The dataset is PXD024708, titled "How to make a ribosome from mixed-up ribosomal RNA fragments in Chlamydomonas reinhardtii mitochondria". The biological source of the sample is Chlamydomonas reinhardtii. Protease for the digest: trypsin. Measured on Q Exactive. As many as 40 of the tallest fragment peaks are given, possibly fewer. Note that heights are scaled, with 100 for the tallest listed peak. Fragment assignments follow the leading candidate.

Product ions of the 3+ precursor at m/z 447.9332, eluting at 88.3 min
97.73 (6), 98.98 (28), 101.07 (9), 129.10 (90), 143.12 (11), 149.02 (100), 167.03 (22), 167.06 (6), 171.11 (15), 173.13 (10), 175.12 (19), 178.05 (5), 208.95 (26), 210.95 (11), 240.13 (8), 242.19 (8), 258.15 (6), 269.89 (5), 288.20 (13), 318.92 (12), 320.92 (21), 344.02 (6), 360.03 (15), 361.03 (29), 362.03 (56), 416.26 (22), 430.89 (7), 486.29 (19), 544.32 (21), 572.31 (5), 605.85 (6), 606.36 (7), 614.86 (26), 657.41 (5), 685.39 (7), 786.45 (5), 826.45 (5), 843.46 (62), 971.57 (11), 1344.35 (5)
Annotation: 175.12 y1 | 288.20 y2 | 416.26 y3 | 544.32 y4 | 657.41 y5 | 786.45 y6 | 843.46 y7 | 971.57 y8 | 486.29 y8^2 | 614.86 y11^2 | 171.11 b2 | 258.15 b3 | 685.39 b7 | 826.45 y7-NH3 | 605.85 y11-H2O^2 | 240.13 b3-H2O | 143.12 a2 | 101.07 imm. Q | 606.36 y11-H2O^2 isotope
What it could be:
#1 LGSLKGELQQLR, probability 0.99
Mods: none
Formula: C58H104N18O18
Explained intensity: 37%
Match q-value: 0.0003
Source protein: Uncharacterized protein (CHLRE_14g617900v5, A8HNX3)
Species: Chlamydomonas reinhardtii
Neutral mass: 1340.778 Da
Order taken from the database: none